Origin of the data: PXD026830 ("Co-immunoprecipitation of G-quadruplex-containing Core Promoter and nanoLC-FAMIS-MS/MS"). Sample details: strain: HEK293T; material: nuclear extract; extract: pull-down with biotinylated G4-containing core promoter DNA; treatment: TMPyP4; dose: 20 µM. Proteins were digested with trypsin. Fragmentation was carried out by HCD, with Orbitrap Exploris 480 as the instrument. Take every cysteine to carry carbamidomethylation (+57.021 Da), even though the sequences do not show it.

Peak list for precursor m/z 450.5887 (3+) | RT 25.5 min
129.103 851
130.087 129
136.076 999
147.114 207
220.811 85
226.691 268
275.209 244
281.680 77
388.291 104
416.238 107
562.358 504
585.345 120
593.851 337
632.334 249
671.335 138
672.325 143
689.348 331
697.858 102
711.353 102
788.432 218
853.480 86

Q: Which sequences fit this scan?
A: YNRPGTVSSLKK (99%)

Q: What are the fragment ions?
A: y1-H2O (129.103), y1-NH3 (130.087), imm. Y (136.076), y1 (147.114), y2 (275.209), y5++ (281.680), y3 (388.291), y5 (562.358), y11-NH3++ (585.345), y11++ (593.851), b6-H2O (671.335), b6 (689.348)

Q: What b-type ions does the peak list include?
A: b6.

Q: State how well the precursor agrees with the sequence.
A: The calculated m/z is 450.5894, so the error is -1.5 ppm.